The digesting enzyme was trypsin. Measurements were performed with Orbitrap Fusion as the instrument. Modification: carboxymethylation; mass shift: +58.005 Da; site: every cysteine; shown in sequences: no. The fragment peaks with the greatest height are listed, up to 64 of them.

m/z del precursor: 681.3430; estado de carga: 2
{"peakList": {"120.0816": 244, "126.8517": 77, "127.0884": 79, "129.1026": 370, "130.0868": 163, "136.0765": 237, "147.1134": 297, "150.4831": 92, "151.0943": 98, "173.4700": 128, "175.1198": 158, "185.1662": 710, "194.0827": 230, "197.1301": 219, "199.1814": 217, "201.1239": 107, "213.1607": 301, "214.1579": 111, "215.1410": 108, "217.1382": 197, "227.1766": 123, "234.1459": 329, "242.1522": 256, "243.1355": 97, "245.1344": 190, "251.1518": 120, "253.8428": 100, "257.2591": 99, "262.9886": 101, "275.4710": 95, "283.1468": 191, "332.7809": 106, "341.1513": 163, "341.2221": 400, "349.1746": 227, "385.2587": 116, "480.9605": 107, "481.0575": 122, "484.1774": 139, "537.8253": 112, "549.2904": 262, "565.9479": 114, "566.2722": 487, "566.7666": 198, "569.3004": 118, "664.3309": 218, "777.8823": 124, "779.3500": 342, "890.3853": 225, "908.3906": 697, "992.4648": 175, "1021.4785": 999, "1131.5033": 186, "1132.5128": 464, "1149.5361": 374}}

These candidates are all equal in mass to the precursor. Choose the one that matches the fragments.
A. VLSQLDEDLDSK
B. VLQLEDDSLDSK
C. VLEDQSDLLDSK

Candidate B, VLQLEDDSLDSK. The number of matched b and y ions is 5 for A, 10 for B and 5 for C.

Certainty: confident, 99%
Fragment assignments:
m/z 129.1026: y1-H2O
m/z 130.0868: y1-NH3
m/z 147.1134: y1
m/z 185.1662: a2
m/z 201.1239: internal-SL
m/z 213.1607: b2
m/z 214.1579: internal-LQ-CO
m/z 215.1410: internal-LE-CO
m/z 234.1459: y2
m/z 242.1522: internal-LQ
m/z 243.1355: internal-LE
m/z 341.2221: b3
m/z 349.1746: y3
m/z 549.2904: y5
m/z 566.2722: y10-H2O^2
m/z 566.7666: y10-NH3^2
m/z 664.3309: y6
m/z 779.3500: y7
m/z 890.3853: y8-H2O
m/z 908.3906: y8
m/z 1021.4785: y9
m/z 1132.5128: y10-NH3
m/z 1149.5361: y10